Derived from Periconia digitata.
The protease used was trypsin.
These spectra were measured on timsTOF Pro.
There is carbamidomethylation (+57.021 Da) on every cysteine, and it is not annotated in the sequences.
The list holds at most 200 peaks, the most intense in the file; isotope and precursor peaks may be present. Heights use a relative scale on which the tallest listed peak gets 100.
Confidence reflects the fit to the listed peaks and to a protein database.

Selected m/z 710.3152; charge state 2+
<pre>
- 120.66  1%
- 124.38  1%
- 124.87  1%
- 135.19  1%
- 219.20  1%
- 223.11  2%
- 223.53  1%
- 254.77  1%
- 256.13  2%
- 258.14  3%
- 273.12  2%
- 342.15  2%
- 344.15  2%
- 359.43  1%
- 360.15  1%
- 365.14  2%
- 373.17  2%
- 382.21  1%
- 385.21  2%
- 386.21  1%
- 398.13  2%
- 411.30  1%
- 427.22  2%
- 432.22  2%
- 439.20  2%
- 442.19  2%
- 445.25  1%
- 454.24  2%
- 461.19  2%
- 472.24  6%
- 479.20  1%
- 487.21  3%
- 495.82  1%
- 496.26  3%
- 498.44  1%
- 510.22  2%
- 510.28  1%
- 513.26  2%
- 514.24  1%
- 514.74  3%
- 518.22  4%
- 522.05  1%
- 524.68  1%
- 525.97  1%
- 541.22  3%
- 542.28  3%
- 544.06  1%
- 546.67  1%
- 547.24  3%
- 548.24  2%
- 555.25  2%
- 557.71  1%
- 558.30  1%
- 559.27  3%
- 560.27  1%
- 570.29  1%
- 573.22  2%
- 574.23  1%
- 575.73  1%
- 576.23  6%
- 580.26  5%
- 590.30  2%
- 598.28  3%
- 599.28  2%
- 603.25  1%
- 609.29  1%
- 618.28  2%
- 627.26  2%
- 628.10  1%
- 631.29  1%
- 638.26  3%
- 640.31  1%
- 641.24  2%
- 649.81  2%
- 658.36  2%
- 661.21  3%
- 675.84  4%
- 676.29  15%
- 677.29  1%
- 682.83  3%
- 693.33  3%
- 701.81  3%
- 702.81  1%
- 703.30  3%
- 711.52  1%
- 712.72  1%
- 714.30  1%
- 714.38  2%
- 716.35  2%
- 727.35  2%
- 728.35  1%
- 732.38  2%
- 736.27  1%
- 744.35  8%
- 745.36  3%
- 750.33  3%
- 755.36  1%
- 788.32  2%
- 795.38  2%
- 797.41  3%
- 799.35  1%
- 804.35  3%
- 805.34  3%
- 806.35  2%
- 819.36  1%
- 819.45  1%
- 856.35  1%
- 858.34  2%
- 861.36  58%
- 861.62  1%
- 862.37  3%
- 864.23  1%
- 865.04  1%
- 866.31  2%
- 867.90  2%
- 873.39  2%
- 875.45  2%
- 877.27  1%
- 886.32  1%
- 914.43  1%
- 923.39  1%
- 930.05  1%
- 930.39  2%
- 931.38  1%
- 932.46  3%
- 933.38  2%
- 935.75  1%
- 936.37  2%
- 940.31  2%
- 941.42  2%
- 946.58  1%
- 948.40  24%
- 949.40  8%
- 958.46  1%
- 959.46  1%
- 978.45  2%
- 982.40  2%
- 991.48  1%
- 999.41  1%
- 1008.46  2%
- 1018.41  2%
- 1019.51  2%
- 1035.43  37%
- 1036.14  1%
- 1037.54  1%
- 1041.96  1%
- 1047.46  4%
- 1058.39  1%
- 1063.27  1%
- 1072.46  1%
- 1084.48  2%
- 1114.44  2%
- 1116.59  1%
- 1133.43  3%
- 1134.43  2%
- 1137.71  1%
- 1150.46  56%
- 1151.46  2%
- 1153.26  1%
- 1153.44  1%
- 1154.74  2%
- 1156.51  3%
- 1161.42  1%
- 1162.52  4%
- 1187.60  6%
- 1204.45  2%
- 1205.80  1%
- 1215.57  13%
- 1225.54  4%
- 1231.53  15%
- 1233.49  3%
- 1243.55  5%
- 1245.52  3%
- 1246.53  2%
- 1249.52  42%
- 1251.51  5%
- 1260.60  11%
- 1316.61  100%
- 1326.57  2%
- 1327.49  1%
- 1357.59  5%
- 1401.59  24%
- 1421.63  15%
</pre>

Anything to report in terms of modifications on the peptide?
No, none to report.

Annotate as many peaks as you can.
int SGQ 273.12, b4 385.21, b4+i 386.21, y3 432.22, b5 472.24, y9²⁺ 518.22, y4 547.24, b6 559.27, y10²⁺ 575.73, b7-H2O 598.28, b7-H2O+i 599.28, y5 676.29, y5+i 677.29, prec-NH3²⁺ 701.81, a8 716.35, b8 744.35, y6 804.35, b9-NH3 856.35, y7 861.36, y7+i 862.37, b9 873.39, y8-H2O 930.39, y8-NH3 931.38, y8 948.40, y8+i 949.40, y9-NH3 1018.41, y9 1035.43, y10-NH3 1133.43, y10-NH3+i 1134.43, y10 1150.46, y10+i 1151.46, y11-H2O 1231.53, b12 1245.52, b12+i 1246.53, y11 1249.52

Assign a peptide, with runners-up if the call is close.
GLVDSSGQEDQER, probability 0.99